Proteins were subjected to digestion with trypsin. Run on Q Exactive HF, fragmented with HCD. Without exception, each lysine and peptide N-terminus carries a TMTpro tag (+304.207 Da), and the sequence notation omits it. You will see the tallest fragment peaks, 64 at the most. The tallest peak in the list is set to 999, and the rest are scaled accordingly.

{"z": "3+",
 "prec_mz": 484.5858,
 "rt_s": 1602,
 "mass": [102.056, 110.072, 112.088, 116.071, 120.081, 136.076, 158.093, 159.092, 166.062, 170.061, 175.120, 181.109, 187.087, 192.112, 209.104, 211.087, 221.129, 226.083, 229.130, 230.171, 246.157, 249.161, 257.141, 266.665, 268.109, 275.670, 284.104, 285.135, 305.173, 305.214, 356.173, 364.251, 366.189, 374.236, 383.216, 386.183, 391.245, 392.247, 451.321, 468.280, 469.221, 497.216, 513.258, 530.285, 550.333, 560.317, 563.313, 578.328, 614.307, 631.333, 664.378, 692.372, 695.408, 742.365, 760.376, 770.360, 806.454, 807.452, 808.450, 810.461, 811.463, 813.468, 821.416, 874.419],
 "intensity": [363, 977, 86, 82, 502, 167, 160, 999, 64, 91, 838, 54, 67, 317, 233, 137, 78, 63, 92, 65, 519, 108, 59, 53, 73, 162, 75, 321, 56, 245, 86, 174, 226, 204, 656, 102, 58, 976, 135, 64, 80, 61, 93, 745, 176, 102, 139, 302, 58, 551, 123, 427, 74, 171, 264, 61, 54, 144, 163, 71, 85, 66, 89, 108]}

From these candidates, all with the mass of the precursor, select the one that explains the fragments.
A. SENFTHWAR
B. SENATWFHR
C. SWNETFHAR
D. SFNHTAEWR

Select C (SWNETFHAR). For the b and y ions, the match counts are 3 for A, 2 for B, 12 for C and 2 for D.

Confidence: secure, 99%
Fragment ions:
Imm-E: 102.056
Imm-H: 110.072
Imm-R-NH3: 112.088
Imm-F: 120.081
y1-NH3: 158.093
Imm-W: 159.092
y1: 175.120
int. HA-CO: 181.109
y3²⁺: 192.112
int. HA: 209.104
y2-NH3: 229.130
y2: 246.157
int. FH-CO: 257.141
int. FH: 285.135
tag ion: 305.214
int. FHA: 356.173
a1: 364.251
y3-NH3: 366.189
y3: 383.216
int. TFH: 386.183
b1: 392.247
y4-NH3: 513.258
y4: 530.285
a2: 550.333
b2-H2O: 560.317
b2: 578.328
y5-NH3: 614.307
y5: 631.333
a3: 664.378
b3: 692.372
y6-H2O: 742.365
y6: 760.376
b4: 821.416
y7: 874.419